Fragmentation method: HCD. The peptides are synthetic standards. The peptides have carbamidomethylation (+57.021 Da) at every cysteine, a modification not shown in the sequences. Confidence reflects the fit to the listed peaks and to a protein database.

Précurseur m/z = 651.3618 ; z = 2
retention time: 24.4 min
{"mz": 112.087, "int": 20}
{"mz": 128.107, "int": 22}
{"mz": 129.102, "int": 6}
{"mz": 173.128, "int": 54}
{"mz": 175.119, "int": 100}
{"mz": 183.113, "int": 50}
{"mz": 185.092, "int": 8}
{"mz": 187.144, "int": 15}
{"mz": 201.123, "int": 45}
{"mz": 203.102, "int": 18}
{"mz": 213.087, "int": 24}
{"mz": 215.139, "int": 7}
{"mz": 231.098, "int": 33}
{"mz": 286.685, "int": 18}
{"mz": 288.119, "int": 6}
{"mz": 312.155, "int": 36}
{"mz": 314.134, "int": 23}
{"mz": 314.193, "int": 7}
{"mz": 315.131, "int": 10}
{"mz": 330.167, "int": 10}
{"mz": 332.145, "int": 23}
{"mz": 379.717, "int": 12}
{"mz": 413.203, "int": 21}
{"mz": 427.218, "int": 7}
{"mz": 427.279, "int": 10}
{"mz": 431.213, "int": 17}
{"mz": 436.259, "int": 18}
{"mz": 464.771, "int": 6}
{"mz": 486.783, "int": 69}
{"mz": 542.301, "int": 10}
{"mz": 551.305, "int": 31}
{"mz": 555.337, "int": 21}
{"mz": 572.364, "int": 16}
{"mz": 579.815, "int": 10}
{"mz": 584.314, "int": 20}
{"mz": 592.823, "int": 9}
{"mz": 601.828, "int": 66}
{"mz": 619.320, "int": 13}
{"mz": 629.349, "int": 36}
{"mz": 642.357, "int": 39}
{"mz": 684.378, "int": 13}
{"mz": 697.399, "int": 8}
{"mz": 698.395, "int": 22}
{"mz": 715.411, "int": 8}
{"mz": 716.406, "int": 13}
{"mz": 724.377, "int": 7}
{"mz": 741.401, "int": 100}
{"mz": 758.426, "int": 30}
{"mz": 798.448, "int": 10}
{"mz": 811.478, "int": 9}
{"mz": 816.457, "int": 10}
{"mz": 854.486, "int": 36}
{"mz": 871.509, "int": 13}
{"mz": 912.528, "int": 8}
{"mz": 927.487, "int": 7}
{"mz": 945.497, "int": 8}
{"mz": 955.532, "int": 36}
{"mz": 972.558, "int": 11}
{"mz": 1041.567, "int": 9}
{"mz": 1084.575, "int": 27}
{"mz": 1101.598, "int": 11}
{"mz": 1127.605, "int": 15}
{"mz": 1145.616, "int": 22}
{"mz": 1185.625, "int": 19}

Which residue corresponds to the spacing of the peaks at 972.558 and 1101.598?
The observed gap, 129.040, agrees with the residue mass of glutamate (E), 129.043.

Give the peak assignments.
- y1 +R, 175.12
- y4 +QLR, 572.36
- y6 +GE, 758.43
- y6(2+), 379.72
- y7 +L, 871.51
- y7(2+), 436.26
- y8 +T, 972.56
- y8(2+), 486.78
- y9 +E, 1101.60
- y9(2+), 551.31
- y10(2+) +T, 601.83
- b2 +VT, 201.12
- b3 +E, 330.17
- b4 +T, 431.21
- b10, 1127.61
- y2-17, 314.19
- y3-17, 427.28
- y4-17, 555.34
- y5-17, 684.38
- y6-17, 741.40
- y7-17, 854.49
- y8-17, 955.53
- y9-17, 1084.58
- y9-18(2+), 542.30
- y10-17, 1185.63
- y10-18(2+), 592.82
- b2-18, 183.11
- b3-18, 312.16
- b4-18, 413.20
- a2, 173.13
- p-18(2+), 642.36
- int(TL-28), 187.14
- int(TE-28), 203.10
- int(TE-18), 213.09
- int(TL), 215.14
- int(TE), 231.10
- int(TET-18), 314.13
- int(GEQ), 315.13
- int(TET), 332.15
- immonium R-17, 112.09

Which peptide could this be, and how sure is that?
VTETLGEQLRR
Confidence: very strong, 99%

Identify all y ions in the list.
y1, y4, y6, y7, y8, y9 and y10.